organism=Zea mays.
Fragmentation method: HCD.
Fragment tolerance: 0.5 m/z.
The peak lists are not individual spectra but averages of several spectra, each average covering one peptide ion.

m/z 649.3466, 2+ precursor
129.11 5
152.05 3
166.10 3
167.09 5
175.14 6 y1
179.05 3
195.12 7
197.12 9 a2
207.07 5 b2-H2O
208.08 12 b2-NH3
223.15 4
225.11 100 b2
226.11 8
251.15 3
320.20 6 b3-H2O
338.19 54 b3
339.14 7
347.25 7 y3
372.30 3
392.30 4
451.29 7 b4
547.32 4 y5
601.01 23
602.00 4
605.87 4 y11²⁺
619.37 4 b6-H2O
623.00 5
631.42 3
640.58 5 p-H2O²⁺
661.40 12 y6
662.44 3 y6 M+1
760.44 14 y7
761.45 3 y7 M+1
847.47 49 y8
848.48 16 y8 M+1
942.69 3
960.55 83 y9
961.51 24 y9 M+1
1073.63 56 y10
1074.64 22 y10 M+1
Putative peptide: SHILSVNAETAR (very strong, 99%)
Formula: C54H92N18O19
Monoisotopic mass: 1296.6786 Da
Matched intensity: 84%
Cleavages seen: 9 of 11
Order not shown by the fragments: A8-E9, T10-A11